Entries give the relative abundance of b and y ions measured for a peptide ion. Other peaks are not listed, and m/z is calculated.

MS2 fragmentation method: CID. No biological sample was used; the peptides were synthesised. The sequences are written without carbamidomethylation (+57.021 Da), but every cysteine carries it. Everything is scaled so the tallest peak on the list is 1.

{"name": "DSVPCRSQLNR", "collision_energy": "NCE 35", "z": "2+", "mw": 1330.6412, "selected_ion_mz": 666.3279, "data": {"1157.537": [0.03, "b(10)"],"1129.589": [0.01, "y(9)"],"1043.494": [0.01, "b(9)"],"1030.521": [0.01, "y(8)"],"933.468": [0.01, "y(7)"],"930.410": [0.01, "b(8)"],"802.351": [0.01, "b(7)"],"773.438": [0.01, "y(6)"],"715.319": [0.01, "b(6)"],"617.337": [0.03, "y(5)"],"608.814": [1.00, "y(10)++"],"579.272": [0.01, "b(10)++"],"565.298": [0.02, "y(9)++"],"559.218": [0.01, "b(5)"],"530.305": [0.01, "y(4)"],"522.251": [0.01, "b(9)++"],"515.764": [0.05, "y(8)++"],"467.238": [0.01, "y(7)++"],"402.246": [0.01, "y(3)"],"399.187": [0.01, "b(4)"],"387.222": [0.01, "y(6)++"],"358.163": [0.01, "b(6)++"],"309.172": [0.01, "y(5)++"],"302.135": [0.01, "b(3)"],"289.162": [0.01, "y(2)"],"203.066": [0.01, "b(2)"]}}

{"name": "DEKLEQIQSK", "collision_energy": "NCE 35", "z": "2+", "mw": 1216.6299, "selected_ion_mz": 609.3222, "data": {"1102.610": [0.01, "y(9)"],"1071.532": [0.05, "b(9)"],"984.500": [0.10, "b(8)"],"973.568": [0.08, "y(8)"],"856.441": [0.12, "b(7)"],"845.473": [0.94, "y(7)"],"743.357": [0.07, "b(6)"],"732.389": [0.86, "y(6)"],"615.298": [0.04, "b(5)"],"603.346": [0.06, "y(5)"],"551.809": [0.90, "y(9)++"],"536.269": [0.02, "b(9)++"],"492.753": [0.01, "b(8)++"],"487.287": [1.00, "y(8)++"],"486.256": [0.32, "b(4)"],"475.287": [0.16, "y(4)"],"428.724": [0.01, "b(7)++"],"423.240": [0.01, "y(7)++"],"373.172": [0.07, "b(3)"],"372.182": [0.01, "b(6)++"],"362.203": [0.10, "y(3)"],"308.153": [0.01, "b(5)++"],"302.177": [0.01, "y(5)++"],"245.077": [0.03, "b(2)"],"234.145": [0.11, "y(2)"]}}

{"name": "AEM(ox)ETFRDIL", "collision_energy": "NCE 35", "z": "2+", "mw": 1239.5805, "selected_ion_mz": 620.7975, "data": {"1109.493": [0.06, "b(9)"],"1040.508": [0.03, "y(8)"],"996.409": [0.19, "b(8)"],"893.473": [0.06, "y(7)"],"881.382": [0.07, "b(7)"],"764.430": [0.05, "y(6)"],"725.281": [0.02, "b(6)"],"663.382": [0.09, "y(5)"],"585.279": [0.02, "y(9)++"],"578.213": [0.05, "b(5)"],"555.250": [1.00, "b(9)++"],"520.758": [0.16, "y(8)++"],"516.314": [0.07, "y(4)"],"498.708": [0.27, "b(8)++"],"477.165": [0.03, "b(4)"],"447.240": [0.01, "y(7)++"],"441.195": [0.04, "b(7)++"],"360.213": [0.01, "y(3)"],"348.122": [0.02, "b(3)"],"332.195": [0.01, "y(5)++"],"245.186": [0.02, "y(2)"],"201.087": [0.03, "b(2)"]}}

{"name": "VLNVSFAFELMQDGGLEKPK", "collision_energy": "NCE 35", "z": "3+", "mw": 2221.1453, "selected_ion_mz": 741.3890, "data": {"1796.889": [0.01, "y(16)"],"1608.773": [0.01, "b(15)"],"1494.730": [0.01, "b(13)"],"1491.751": [0.01, "y(13)"],"1379.703": [0.01, "b(12)"],"1344.683": [0.01, "y(12)"],"1251.644": [0.01, "b(11)"],"1215.640": [0.01, "y(11)"],"1120.604": [0.01, "b(10)"],"1102.556": [0.02, "y(10)"],"1038.527": [0.01, "b(19)++"],"990.001": [0.04, "b(18)++"],"971.516": [0.01, "y(9)"],"878.477": [0.01, "b(8)"],"855.432": [1.00, "y(15)++"],"843.457": [0.02, "y(8)"],"781.898": [0.46, "y(14)++"],"746.379": [0.01, "y(13)++"],"731.409": [0.04, "b(7)"],"728.430": [0.07, "y(7)"],"672.845": [0.03, "y(12)++"],"671.409": [0.11, "y(6)"],"660.372": [0.04, "b(6)"],"614.387": [0.01, "y(5)"],"608.324": [0.04, "y(11)++"],"551.782": [0.03, "y(10)++"],"513.303": [0.09, "b(5)"],"501.303": [0.01, "y(4)"],"486.261": [0.01, "y(9)++"],"426.271": [0.24, "b(4)"],"372.261": [0.03, "y(3)"],"336.208": [0.01, "y(6)++"],"327.203": [0.34, "b(3)"],"251.155": [0.01, "y(4)++"],"244.166": [0.02, "y(2)"],"213.160": [0.09, "b(2)"]}}

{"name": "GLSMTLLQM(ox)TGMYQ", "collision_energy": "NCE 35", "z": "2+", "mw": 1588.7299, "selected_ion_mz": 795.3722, "data": {"1443.668": [0.56, "b(13)"],"1332.600": [0.07, "y(11)"],"1280.605": [0.58, "b(12)"],"1201.559": [0.29, "y(10)"],"1149.564": [0.11, "b(11)"],"1100.511": [0.32, "y(9)"],"1092.543": [0.24, "b(10)"],"991.495": [0.18, "b(9)"],"987.427": [0.90, "y(8)"],"874.343": [1.00, "y(7)"],"844.460": [0.28, "b(8)"],"746.285": [0.66, "y(6)"],"716.401": [0.72, "b(7)"],"603.317": [0.40, "b(6)"],"599.249": [0.19, "y(5)"],"498.202": [0.14, "y(4)"],"490.233": [0.08, "b(5)"],"441.180": [0.02, "y(3)"],"389.185": [0.04, "b(4)"],"310.140": [0.19, "y(2)"],"258.145": [0.02, "b(3)"]}}

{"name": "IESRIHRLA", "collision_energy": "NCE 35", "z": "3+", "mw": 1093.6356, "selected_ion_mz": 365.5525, "data": {"736.410": [0.01, "b(6)"],"609.383": [0.01, "y(5)"],"599.351": [0.01, "b(5)"],"503.301": [0.01, "b(8)++"],"496.299": [0.01, "y(4)"],"491.283": [1.00, "y(8)++"],"486.267": [0.01, "b(4)"],"446.759": [0.01, "b(7)++"],"426.762": [0.67, "y(7)++"],"383.246": [0.01, "y(6)++"],"359.240": [0.03, "y(3)"],"330.166": [0.01, "b(3)"],"305.195": [0.01, "y(5)++"],"300.179": [0.01, "b(5)++"],"248.653": [0.01, "y(4)++"],"243.134": [0.09, "b(2)"],"203.139": [0.01, "y(2)"],"180.124": [0.01, "y(3)++"]}}

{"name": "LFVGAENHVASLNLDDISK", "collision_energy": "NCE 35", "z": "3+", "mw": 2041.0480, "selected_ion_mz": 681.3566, "data": {"1425.733": [0.01, "y(13)"],"1311.690": [0.01, "y(12)"],"1238.653": [0.04, "b(12)"],"1174.631": [0.03, "y(11)"],"1125.569": [0.09, "b(11)"],"1075.563": [0.26, "y(10)"],"1038.537": [0.15, "b(10)"],"1004.526": [0.46, "y(9)"],"967.500": [0.04, "b(9)"],"917.494": [0.16, "y(8)"],"868.431": [0.06, "b(8)"],"848.420": [0.11, "b(16)++"],"804.410": [0.89, "y(7)"],"790.907": [0.03, "b(15)++"],"731.372": [0.01, "b(7)"],"713.370": [0.21, "y(13)++"],"690.367": [0.29, "y(6)"],"656.349": [0.05, "y(12)++"],"617.329": [0.05, "b(6)"],"587.819": [0.03, "y(11)++"],"577.283": [0.44, "y(5)"],"563.288": [0.28, "b(11)++"],"538.285": [0.04, "y(10)++"],"519.772": [0.36, "b(10)++"],"502.767": [0.09, "y(9)++"],"488.287": [0.11, "b(5)"],"484.253": [0.11, "b(9)++"],"462.256": [0.11, "y(4)"],"459.251": [0.09, "y(8)++"],"434.719": [0.04, "b(8)++"],"417.250": [0.06, "b(4)"],"402.709": [0.03, "y(7)++"],"360.228": [0.32, "b(3)"],"347.229": [0.06, "y(3)"],"261.160": [1.00, "b(2)"],"234.145": [0.15, "y(2)"],"231.632": [0.01, "y(4)++"]}}

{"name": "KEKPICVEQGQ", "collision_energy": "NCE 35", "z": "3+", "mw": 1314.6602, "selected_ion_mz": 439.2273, "data": {"1058.530": [0.01, "y(9)"],"984.518": [0.01, "b(8)"],"930.435": [0.01, "y(8)"],"855.476": [0.01, "b(7)"],"756.407": [0.01, "b(6)"],"720.298": [0.01, "y(6)"],"596.377": [0.01, "b(5)"],"594.290": [0.14, "y(10)++"],"585.303": [1.00, "b(10)++"],"560.267": [0.01, "y(5)"],"556.792": [0.72, "b(9)++"],"529.769": [0.02, "y(9)++"],"492.763": [0.16, "b(8)++"],"483.293": [0.01, "b(4)"],"461.199": [0.01, "y(4)"],"428.241": [0.23, "b(7)++"],"386.240": [0.01, "b(3)"],"378.707": [0.05, "b(6)++"],"332.156": [0.02, "y(3)"],"258.145": [0.01, "b(2)"],"242.150": [0.01, "b(4)++"],"204.098": [0.08, "y(2)"],"193.624": [0.01, "b(3)++"],"147.076": [0.11, "y(1)"]}}

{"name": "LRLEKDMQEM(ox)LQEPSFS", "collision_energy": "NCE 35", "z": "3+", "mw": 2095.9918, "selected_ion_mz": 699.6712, "data": {"1143.583": [0.01, "b(9)"],"1083.466": [0.01, "y(9)"],"1014.540": [0.01, "b(8)"],"996.482": [0.10, "b(16)++"],"992.461": [0.01, "y(16)++"],"954.424": [0.01, "y(8)"],"922.948": [0.25, "b(15)++"],"914.411": [0.32, "y(15)++"],"886.482": [0.04, "b(7)"],"879.432": [0.01, "b(14)++"],"830.905": [1.00, "b(13)++"],"807.388": [0.01, "y(7)"],"793.347": [0.01, "y(13)++"],"766.384": [0.19, "b(12)++"],"755.441": [0.01, "b(6)"],"702.355": [0.01, "b(11)++"],"694.304": [0.01, "y(6)"],"645.813": [0.03, "b(10)++"],"640.414": [0.01, "b(5)"],"572.295": [0.01, "b(9)++"],"566.246": [0.04, "y(5)"],"512.319": [0.02, "b(4)"],"507.774": [0.01, "b(8)++"],"437.203": [0.18, "y(4)"],"383.277": [0.01, "b(3)"],"378.224": [0.01, "b(6)++"],"340.150": [0.01, "y(3)"],"270.192": [0.01, "b(2)"],"253.118": [0.02, "y(2)"]}}

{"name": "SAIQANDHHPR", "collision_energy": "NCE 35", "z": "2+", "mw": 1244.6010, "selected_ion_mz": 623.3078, "data": {"1071.497": [0.17, "b(10)"],"974.455": [1.00, "y(8)"],"974.444": [1.00, "b(9)"],"846.397": [0.17, "y(7)"],"837.385": [0.42, "b(8)"],"775.359": [0.39, "y(6)"],"700.326": [0.42, "b(7)"],"661.316": [0.07, "y(5)"],"585.299": [0.20, "b(6)"],"579.792": [0.45, "y(10)++"],"546.290": [0.49, "y(4)"],"544.273": [0.49, "y(9)++"],"536.252": [0.10, "b(10)++"],"471.256": [0.07, "b(5)"],"419.196": [0.09, "b(8)++"],"409.231": [0.66, "y(3)"],"272.172": [0.87, "y(2)"],"272.160": [0.87, "b(3)"],"175.119": [0.06, "y(1)"]}}

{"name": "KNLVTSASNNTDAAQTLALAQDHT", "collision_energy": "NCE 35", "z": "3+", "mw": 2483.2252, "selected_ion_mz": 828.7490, "data": {"1729.871": [0.01, "b(17)"],"1616.787": [0.01, "b(16)"],"1515.740": [0.01, "b(15)"],"1455.707": [0.01, "y(14)"],"1387.681": [0.09, "b(14)"],"1354.660": [0.04, "y(13)"],"1316.644": [0.07, "b(13)"],"1245.607": [0.05, "b(12)"],"1239.633": [0.03, "y(12)"],"1183.091": [0.04, "b(23)++"],"1178.572": [0.01, "y(23)++"],"1168.596": [0.10, "y(11)"],"1130.580": [0.03, "b(11)"],"1121.551": [0.01, "y(22)++"],"1114.561": [0.04, "b(22)++"],"1097.559": [0.17, "y(10)"],"1065.009": [0.01, "y(21)++"],"1057.048": [0.24, "b(21)++"],"1029.532": [0.03, "b(10)"],"993.019": [0.30, "b(20)++"],"969.500": [0.36, "y(9)"],"964.951": [0.02, "y(19)++"],"921.435": [0.06, "y(18)++"],"915.489": [0.03, "b(9)"],"900.958": [0.51, "b(18)++"],"868.452": [0.42, "y(8)"],"865.439": [0.32, "b(17)++"],"842.400": [0.04, "y(16)++"],"808.897": [0.14, "b(16)++"],"801.446": [0.42, "b(8)"],"785.379": [0.10, "y(15)++"],"758.374": [0.29, "b(15)++"],"755.368": [0.92, "y(7)"],"728.357": [0.08, "y(14)++"],"714.414": [0.17, "b(7)"],"694.344": [0.21, "b(14)++"],"684.331": [0.74, "y(6)"],"658.826": [0.12, "b(13)++"],"643.377": [0.04, "b(6)"],"623.307": [0.09, "b(12)++"],"620.320": [0.03, "y(12)++"],"571.247": [1.00, "y(5)"],"565.794": [0.05, "b(11)++"],"556.345": [0.09, "b(5)"],"549.283": [0.06, "y(10)++"],"515.270": [0.05, "b(10)++"],"500.210": [0.35, "y(4)"],"485.254": [0.03, "y(9)++"],"458.248": [0.02, "b(9)++"],"455.298": [0.09, "b(4)"],"434.730": [0.01, "y(8)++"],"401.227": [0.01, "b(8)++"],"378.188": [0.01, "y(7)++"],"372.151": [0.10, "y(3)"],"357.711": [0.01, "b(7)++"],"356.229": [0.02, "b(3)"],"322.192": [0.01, "b(6)++"],"286.127": [0.01, "y(5)++"],"257.124": [0.03, "y(2)"],"243.145": [0.01, "b(2)"]}}

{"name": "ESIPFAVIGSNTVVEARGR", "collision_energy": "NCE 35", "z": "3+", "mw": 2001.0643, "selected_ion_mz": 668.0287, "data": {"1414.758": [0.01, "b(14)"],"1258.686": [0.01, "y(12)"],"1145.602": [0.01, "y(11)"],"1115.573": [0.01, "b(11)"],"1088.581": [0.01, "y(10)"],"1001.549": [0.01, "y(9)"],"1001.530": [0.01, "b(10)"],"937.018": [0.01, "y(18)++"],"914.498": [0.01, "b(9)"],"893.502": [0.04, "y(17)++"],"885.973": [0.01, "b(17)++"],"857.477": [0.01, "b(8)"],"836.960": [1.00, "y(16)++"],"788.434": [0.06, "y(15)++"],"786.458": [0.01, "y(7)"],"744.393": [0.01, "b(7)"],"714.900": [0.28, "y(14)++"],"687.390": [0.01, "y(6)"],"679.381": [0.26, "y(13)++"],"645.324": [0.03, "b(6)"],"629.847": [0.35, "y(12)++"],"588.321": [0.01, "y(5)"],"574.287": [0.14, "b(5)"],"573.305": [0.13, "y(11)++"],"544.794": [0.04, "y(10)++"],"501.278": [0.02, "y(9)++"],"459.279": [0.01, "y(4)"],"444.257": [0.01, "y(8)++"],"427.219": [0.01, "b(4)"],"393.733": [0.01, "y(7)++"],"388.242": [0.01, "y(3)"],"344.198": [0.01, "y(6)++"],"330.166": [0.02, "b(3)"],"232.140": [0.01, "y(2)"],"230.143": [0.01, "y(4)++"],"217.082": [0.01, "b(2)"]}}

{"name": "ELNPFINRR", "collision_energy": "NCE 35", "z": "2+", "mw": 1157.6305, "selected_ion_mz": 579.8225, "data": {"1029.595": [0.01, "y(8)"],"984.526": [0.08, "b(8)"],"916.511": [0.01, "y(7)"],"828.425": [0.01, "b(7)"],"802.468": [0.06, "y(6)"],"714.382": [0.01, "b(6)"],"705.415": [0.01, "y(5)"],"601.298": [0.01, "b(5)"],"558.347": [0.05, "y(4)"],"515.301": [1.00, "y(8)++"],"492.767": [0.01, "b(8)++"],"458.759": [0.19, "y(7)++"],"454.230": [0.01, "b(4)"],"445.263": [0.03, "y(3)"],"401.738": [0.39, "y(6)++"],"357.177": [0.02, "b(3)"],"353.211": [0.01, "y(5)++"],"331.220": [0.02, "y(2)"],"279.677": [0.01, "y(4)++"],"243.134": [0.03, "b(2)"],"175.119": [0.05, "y(1)"]}}

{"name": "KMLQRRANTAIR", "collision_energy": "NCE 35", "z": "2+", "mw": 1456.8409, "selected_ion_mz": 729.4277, "data": {"1329.753": [0.14, "y(11)"],"1283.736": [0.20, "b(11)"],"1198.713": [0.05, "y(10)"],"1170.652": [0.08, "b(10)"],"1099.615": [0.03, "b(9)"],"1085.629": [0.06, "y(9)"],"998.568": [0.04, "b(8)"],"957.570": [0.06, "y(8)"],"884.525": [0.97, "b(7)"],"813.488": [0.02, "b(6)"],"801.469": [0.05, "y(7)"],"665.380": [1.00, "y(11)++"],"657.386": [0.18, "b(5)"],"642.372": [0.24, "b(11)++"],"574.331": [0.43, "y(5)"],"550.311": [0.30, "b(9)++"],"543.318": [0.11, "y(9)++"],"501.285": [0.18, "b(4)"],"479.289": [0.02, "y(8)++"],"460.288": [0.08, "y(4)"],"442.766": [0.55, "b(7)++"],"407.247": [0.04, "b(6)++"],"401.238": [0.15, "y(7)++"],"373.227": [0.15, "b(3)"],"359.240": [0.06, "y(3)"],"323.188": [0.06, "y(6)++"],"288.203": [0.40, "y(2)"],"260.143": [0.03, "b(2)"]}}